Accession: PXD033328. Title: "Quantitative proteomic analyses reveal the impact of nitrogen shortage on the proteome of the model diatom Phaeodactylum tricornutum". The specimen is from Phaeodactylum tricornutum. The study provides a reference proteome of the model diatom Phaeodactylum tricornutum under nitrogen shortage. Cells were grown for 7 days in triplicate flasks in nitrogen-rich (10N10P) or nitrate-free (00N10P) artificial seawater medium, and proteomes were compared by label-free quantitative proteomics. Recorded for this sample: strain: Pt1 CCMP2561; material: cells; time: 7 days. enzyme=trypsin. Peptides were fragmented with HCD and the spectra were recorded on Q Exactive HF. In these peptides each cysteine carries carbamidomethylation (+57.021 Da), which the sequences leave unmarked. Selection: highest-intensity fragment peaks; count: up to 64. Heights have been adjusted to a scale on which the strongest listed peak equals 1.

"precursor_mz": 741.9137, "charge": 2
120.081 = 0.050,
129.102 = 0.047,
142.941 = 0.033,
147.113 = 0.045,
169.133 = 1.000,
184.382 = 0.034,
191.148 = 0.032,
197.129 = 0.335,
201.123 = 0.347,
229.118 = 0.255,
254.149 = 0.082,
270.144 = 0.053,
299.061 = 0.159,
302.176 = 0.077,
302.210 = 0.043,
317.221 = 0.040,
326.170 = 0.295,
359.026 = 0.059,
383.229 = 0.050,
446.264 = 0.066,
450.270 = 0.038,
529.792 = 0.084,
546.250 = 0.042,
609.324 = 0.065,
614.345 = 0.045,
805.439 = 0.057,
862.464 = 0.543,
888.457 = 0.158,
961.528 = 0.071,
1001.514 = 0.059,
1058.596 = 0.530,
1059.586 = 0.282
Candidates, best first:
1. DLPVPVGPVYEGLK, 99%
Share of listed intensity explained: 77%
Cleavages seen: 10 of 13
Source protein: Uncharacterized protein (PTTT1_LOCUS23748, A0A8J9S9J5)
Taxon: Phaeodactylum tricornutum
Residues whose order the peaks leave open: D1-L2, P8-V9, G12-L13
Peak annotations:
120.081 = 0.050 <unassigned>,
129.102 = 0.047 <y1-H2O>,
142.941 = 0.033 <unassigned>,
147.113 = 0.045 <y1>,
169.133 = 1.000 <internal PV-CO>,
184.382 = 0.034 <unassigned>,
191.148 = 0.032 <unassigned>,
197.129 = 0.335 <internal PV>,
201.123 = 0.347 <a2>,
229.118 = 0.255 <b2>,
254.149 = 0.082 <internal PVG>,
270.144 = 0.053 <unassigned>,
299.061 = 0.159 <unassigned>,
302.176 = 0.077 <unassigned>,
302.210 = 0.043 <unassigned>,
317.221 = 0.040 <y3>,
326.170 = 0.295 <b3>,
359.026 = 0.059 <unassigned>,
383.229 = 0.050 <unassigned>,
446.264 = 0.066 <y4>,
450.270 = 0.038 <internal PVPVG>,
529.792 = 0.084 <y10^2+>,
546.250 = 0.042 <unassigned>,
609.324 = 0.065 <y5>,
614.345 = 0.045 <unassigned>,
805.439 = 0.057 <y7>,
862.464 = 0.543 <y8>,
888.457 = 0.158 <unassigned>,
961.528 = 0.071 <y9>,
1001.514 = 0.059 <unassigned>,
1058.596 = 0.530 <y10>,
1059.586 = 0.282 <unassigned>